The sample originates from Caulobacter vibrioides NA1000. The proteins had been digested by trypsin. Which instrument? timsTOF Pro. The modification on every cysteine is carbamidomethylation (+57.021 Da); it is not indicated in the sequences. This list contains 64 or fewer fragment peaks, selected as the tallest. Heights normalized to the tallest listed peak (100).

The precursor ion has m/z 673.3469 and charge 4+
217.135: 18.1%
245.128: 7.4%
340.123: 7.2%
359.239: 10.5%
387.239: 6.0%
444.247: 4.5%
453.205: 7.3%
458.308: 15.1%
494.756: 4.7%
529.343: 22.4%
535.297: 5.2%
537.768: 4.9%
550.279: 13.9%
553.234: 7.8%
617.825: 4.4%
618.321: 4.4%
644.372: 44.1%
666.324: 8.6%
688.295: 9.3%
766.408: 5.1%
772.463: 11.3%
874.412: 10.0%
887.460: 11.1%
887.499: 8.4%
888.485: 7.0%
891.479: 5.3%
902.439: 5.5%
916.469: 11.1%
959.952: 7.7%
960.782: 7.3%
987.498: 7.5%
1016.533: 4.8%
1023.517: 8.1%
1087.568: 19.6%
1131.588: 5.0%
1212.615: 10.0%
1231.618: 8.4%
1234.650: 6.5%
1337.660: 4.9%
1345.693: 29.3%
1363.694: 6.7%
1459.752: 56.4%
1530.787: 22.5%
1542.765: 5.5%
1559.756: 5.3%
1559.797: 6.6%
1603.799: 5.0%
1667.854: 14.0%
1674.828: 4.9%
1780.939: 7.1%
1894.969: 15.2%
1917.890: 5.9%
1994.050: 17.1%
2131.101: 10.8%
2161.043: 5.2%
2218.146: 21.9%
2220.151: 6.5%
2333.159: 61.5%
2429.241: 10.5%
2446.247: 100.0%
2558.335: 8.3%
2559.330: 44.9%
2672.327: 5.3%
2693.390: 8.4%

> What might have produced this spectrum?
MLIDSHVNLHAPQFAEDKDAVIAR, 99%

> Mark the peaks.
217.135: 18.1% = a2
245.128: 7.4% = b2
340.123: 7.2% = internal-DSH
359.239: 10.5% = y3
387.239: 6.0% = n/a
444.247: 4.5% = y8++
453.205: 7.3% = internal-IDSH
458.308: 15.1% = y4
494.756: 4.7% = n/a
529.343: 22.4% = y5
535.297: 5.2% = n/a
537.768: 4.9% = n/a
550.279: 13.9% = n/a
553.234: 7.8% = n/a
617.825: 4.4% = y11++
618.321: 4.4% = y11++ isotope
644.372: 44.1% = y6
666.324: 8.6% = n/a
688.295: 9.3% = internal-PQFAED
766.408: 5.1% = n/a
772.463: 11.3% = y7
874.412: 10.0% = n/a
887.460: 11.1% = n/a
887.499: 8.4% = y8
888.485: 7.0% = n/a
891.479: 5.3% = n/a
902.439: 5.5% = b16++
916.469: 11.1% = n/a
959.952: 7.7% = b17++
960.782: 7.3% = n/a
987.498: 7.5% = n/a
1016.533: 4.8% = y9
1023.517: 8.1% = b9
1087.568: 19.6% = y10
1131.588: 5.0% = n/a
1212.615: 10.0% = n/a
1231.618: 8.4% = b11
1234.650: 6.5% = y11
1337.660: 4.9% = n/a
1345.693: 29.3% = y12-NH3
1363.694: 6.7% = n/a
1459.752: 56.4% = y13
1530.787: 22.5% = y14
1542.765: 5.5% = n/a
1559.756: 5.3% = n/a
1559.797: 6.6% = n/a
1603.799: 5.0% = b14
1667.854: 14.0% = y15
1674.828: 4.9% = b15
1780.939: 7.1% = y16
1894.969: 15.2% = y17
1917.890: 5.9% = n/a
1994.050: 17.1% = y18
2131.101: 10.8% = y19
2161.043: 5.2% = n/a
2218.146: 21.9% = y20
2220.151: 6.5% = n/a
2333.159: 61.5% = y21
2429.241: 10.5% = y22-NH3
2446.247: 100.0% = y22
2558.335: 8.3% = n/a
2559.330: 44.9% = y23
2672.327: 5.3% = n/a
2693.390: 8.4% = n/a

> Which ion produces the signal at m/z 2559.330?
m/z 2559.330 is y23: the last 23 residues (LIDSHVNLHAPQFAEDKDAVIAR), charge 1+.